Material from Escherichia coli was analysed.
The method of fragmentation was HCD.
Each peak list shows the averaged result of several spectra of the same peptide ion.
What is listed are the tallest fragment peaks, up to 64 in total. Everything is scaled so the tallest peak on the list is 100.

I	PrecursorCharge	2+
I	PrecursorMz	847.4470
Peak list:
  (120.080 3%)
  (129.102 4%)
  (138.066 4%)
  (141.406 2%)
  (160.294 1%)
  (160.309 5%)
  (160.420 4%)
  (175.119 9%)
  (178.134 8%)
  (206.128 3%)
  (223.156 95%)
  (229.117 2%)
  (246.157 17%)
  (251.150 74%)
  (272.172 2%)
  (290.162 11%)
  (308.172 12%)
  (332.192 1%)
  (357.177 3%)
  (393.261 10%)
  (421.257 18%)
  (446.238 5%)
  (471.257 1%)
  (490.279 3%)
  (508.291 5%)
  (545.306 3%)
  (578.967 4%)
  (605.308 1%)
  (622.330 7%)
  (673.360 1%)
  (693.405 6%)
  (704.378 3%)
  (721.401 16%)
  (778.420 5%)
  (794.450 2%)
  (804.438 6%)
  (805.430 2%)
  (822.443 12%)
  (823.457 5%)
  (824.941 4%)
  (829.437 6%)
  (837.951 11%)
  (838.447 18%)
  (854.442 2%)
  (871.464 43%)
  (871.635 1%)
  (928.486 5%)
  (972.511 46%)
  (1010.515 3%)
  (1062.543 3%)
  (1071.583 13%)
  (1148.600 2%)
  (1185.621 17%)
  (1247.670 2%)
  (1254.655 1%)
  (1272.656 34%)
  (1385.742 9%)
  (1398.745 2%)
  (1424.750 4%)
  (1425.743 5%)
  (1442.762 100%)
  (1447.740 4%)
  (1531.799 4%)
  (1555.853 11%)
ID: HIGLSN(+0.98)VTPTQVAEAR
Posterior probability: 0.99
Runners-up: none
Molecular formula: C72H120N22O25 | Intensity explained: 54% | Protein match: Pyridoxine 4-dehydrogenase (pdxI, P25906) | Location: 158-173 | Organism: Escherichia coli
Fragment annotation: y1 = 175.119, a2 = 223.156, y2 = 246.157, b2 = 251.150, b3-H2O = 290.162, b3 = 308.172, a4 = 393.261, b4 = 421.257, y4 = 446.238, b5-H2O = 490.279, b5 = 508.291, y5 = 545.306, b6-H2O = 605.308, y6 = 673.360, b7-H2O = 704.378, precursor-H2O 2+ = 838.447, y8-NH3 = 854.442, y8 = 871.464, y9 = 972.511, y10 = 1071.583, y14-H2O = 1425.743